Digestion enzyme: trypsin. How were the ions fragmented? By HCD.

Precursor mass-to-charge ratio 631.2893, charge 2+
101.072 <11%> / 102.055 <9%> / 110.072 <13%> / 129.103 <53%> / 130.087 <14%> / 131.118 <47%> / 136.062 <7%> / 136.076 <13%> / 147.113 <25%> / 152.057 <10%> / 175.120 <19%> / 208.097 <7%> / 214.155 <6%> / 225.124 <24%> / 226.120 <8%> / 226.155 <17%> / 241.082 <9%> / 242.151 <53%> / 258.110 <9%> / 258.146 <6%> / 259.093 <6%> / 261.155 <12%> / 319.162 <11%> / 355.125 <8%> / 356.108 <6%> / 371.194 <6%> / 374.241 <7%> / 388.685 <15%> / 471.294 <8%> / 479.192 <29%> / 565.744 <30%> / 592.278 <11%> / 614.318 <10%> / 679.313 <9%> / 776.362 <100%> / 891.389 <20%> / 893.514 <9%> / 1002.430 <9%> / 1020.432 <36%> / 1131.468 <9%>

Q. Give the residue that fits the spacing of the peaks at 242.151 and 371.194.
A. Measured gap 129.043 versus residue mass 129.043: a match to glutamate (E).

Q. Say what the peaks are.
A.
m/z 147.113: y1+
m/z 319.162: y3+
m/z 479.192: y4+
m/z 592.278: y5+
m/z 679.313: y6+
m/z 776.362: y7+
m/z 388.685: y7++
m/z 891.389: y8+
m/z 1020.432: y9+
m/z 242.151: b2+
m/z 371.194: b3+
m/z 129.103: y1-H2O+
m/z 130.087: y1-NH3+
m/z 1002.430: y9-H2O+
m/z 1131.468: y10-NH3+
m/z 565.744: y10-H2O++
m/z 225.124: b2-NH3+
m/z 214.155: a2+
m/z 258.110: int(QE)
m/z 101.072: immonium Q
m/z 102.055: immonium E

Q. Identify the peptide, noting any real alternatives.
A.
1. IQEDPSLC(+57.02)GDK (99%)

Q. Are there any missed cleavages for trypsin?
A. The peptide contains none.